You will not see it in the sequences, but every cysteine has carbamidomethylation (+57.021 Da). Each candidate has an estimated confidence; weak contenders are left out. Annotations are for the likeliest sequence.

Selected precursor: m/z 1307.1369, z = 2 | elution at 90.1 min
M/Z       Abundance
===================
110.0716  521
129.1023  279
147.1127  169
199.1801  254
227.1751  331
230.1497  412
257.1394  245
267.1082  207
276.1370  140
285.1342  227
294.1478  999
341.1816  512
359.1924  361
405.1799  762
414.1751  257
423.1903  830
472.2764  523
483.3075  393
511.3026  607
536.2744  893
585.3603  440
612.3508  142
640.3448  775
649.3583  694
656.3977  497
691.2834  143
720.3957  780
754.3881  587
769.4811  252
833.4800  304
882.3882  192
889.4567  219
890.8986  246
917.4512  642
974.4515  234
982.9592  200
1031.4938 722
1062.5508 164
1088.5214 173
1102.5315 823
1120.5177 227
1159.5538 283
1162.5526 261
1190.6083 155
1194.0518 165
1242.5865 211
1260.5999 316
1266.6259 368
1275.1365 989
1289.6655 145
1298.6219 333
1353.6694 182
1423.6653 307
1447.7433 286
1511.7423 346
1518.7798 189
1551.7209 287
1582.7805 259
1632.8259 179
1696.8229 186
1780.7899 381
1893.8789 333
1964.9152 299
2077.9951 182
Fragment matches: 110.0716 is Imm-H, 129.1023 is y1-H2O+, 147.1127 is y1+, 199.1801 is a2+, 227.1751 is b2+, 230.1497 is y2-CH4SO+, 257.1394 is internal FH-CO, 267.1082 is internal HE, 276.1370 is y2-H2O+, 285.1342 is internal FH, 294.1478 is y2+, 359.1924 is y3-CH4SO+, 405.1799 is y3-H2O+, 414.1751 is internal FHE, 423.1903 is y3+, 472.2764 is y4-CH4SO+, 483.3075 is a4+, 511.3026 is b4+, 536.2744 is y4+, 585.3603 is y5-CH4SO+, 612.3508 is a5+, 640.3448 is b5+, 649.3583 is y5+, 656.3977 is y6-CH4SO+, 720.3957 is y6+, 754.3881 is b6+, 769.4811 is y7-CH4SO+, 833.4800 is y7+, 882.3882 is b15-NH3++, 889.4567 is a7+, 890.8986 is b15++, 917.4512 is b7+, 974.4515 is b17-NH3++, 982.9592 is b17++, 1031.4938 is b8+, 1062.5508 is y9+, 1088.5214 is y19-CH4SO++, 1102.5315 is b9+, 1120.5177 is y19++, 1159.5538 is b10+, 1190.6083 is y10+, 1194.0518 is y20++, 1242.5865 is b11-H2O+, 1260.5999 is b11+, 1275.1365 is parent-CH4SO++, 1289.6655 is y11-CH4SO+, 1298.6219 is parent-NH3++, 1353.6694 is y11+, 1423.6653 is b12+, 1447.7433 is y13-CH4SO+, 1511.7423 is y13+, 1518.7798 is y14-CH4SO+, 1551.7209 is b13+, 1582.7805 is y14+, 1632.8259 is y15-CH4SO+, 1696.8229 is y15+, 1780.7899 is b15+, 1893.8789 is b16+, 1964.9152 is b17+, 2077.9951 is b18+
Proposed sequence: IIFHENYNAGTYQNDIALIEM(+15.99)K
Match confidence: 0.99
Other contenders: none found
Modified residues: oxidation on M21
Chemical formula: C117H177N29O37S
Calculated mass: 2612.2581 Da
Precursor mass error: +0.4 ppm
Bonds covered: 19 of 21
Protein match: Complement factor I (CFI, P05156)
Taxon: Homo sapiens
Stretches of unproven order: N14-D15

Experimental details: Species sampled: Homo sapiens. Recorded for this sample: extract: depleted plasma, basic reversed-phase peptide fraction; fraction: 3. Peptides were generated by digestion with trypsin. Fragmentation by HCD.